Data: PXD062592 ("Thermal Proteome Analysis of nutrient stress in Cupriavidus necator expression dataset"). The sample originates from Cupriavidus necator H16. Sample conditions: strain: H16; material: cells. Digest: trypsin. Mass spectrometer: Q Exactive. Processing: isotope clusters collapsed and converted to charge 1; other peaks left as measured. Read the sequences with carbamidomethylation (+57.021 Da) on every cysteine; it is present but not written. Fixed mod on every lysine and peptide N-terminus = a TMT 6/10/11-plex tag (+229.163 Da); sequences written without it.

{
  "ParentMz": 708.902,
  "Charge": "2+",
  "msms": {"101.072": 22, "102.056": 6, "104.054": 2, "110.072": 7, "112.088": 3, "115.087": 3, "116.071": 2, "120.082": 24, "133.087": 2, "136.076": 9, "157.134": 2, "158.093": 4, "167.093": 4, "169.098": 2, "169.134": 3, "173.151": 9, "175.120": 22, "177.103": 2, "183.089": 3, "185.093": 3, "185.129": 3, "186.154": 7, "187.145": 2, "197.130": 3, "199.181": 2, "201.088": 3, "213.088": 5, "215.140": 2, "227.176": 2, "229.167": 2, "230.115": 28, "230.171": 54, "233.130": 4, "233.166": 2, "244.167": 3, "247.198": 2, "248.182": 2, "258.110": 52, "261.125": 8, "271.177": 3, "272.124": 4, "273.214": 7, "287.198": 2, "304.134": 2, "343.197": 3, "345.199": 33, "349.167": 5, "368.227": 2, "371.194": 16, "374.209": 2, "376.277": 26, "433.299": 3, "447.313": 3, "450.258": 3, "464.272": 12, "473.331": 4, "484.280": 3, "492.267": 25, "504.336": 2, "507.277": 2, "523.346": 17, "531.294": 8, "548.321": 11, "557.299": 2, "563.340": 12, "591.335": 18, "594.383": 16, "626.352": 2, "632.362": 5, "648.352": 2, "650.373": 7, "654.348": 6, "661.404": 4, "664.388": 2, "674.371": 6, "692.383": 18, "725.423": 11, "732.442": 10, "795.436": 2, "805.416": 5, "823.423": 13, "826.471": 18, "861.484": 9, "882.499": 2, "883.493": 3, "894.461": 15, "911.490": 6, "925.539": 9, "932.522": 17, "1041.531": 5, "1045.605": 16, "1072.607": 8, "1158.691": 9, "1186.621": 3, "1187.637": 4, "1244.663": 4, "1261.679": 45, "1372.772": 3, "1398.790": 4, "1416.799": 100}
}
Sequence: DFVTMAFK (very strong)
Monoisotopic mass: 1415.7889 Da; Bond coverage: 7 of 7; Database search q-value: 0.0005; Protein match: GDP-mannose 4,6-dehydratase (gmd, Q0K7P5); Protein's organism: Cupriavidus necator; Order taken from the database: none
Fragment ions: 376.277: y1 | 523.346: y2 | 594.383: y3 | 725.423: y4 | 826.471: y5 | 925.539: y6 | 1072.607: y7 | 345.199: b1 | 492.267: b2 | 591.335: b3 | 692.383: b4 | 823.423: b5 | 894.461: b6 | 1041.531: b7 | 674.371: b4-H2O | 805.416: b5-H2O | 464.272: a2 | 563.340: a3 | 664.388: a4 | 1416.799: p | 304.134: TMA internal | 104.054: immonium M | 120.082: immonium F | 230.171: tag ion